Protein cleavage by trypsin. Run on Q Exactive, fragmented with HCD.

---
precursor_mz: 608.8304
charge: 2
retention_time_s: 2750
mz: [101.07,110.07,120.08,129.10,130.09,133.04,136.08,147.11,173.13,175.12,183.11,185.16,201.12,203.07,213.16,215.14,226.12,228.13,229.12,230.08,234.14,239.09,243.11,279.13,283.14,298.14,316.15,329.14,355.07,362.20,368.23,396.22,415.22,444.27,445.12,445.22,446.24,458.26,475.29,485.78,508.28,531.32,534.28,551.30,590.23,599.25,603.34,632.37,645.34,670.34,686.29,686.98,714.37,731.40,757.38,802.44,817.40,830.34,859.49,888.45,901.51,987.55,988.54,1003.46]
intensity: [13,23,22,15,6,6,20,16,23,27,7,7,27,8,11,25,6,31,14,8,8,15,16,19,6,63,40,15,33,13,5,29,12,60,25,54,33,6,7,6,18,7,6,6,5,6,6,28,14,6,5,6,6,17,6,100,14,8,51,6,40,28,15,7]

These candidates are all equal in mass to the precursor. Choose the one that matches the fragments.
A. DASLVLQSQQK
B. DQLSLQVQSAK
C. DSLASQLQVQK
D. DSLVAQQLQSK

D. Ion matches (b and y): 2 for A, 1 for B, 4 for C and 11 for D.

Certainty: secure
Annotation: y7 = 802.44; b3-H2O = 298.14; b3 = 316.15; y8 = 901.51; y6 = 731.40; y1 = 147.11; y1-H2O = 129.10; imm(Q) = 101.07; y3 = 362.20; b4 = 415.22; y2 = 234.14; b2 = 203.07; y4 = 475.29; y5 = 603.34; y1-NH3 = 130.09; y4-NH3 = 458.26; y6-NH3 = 714.37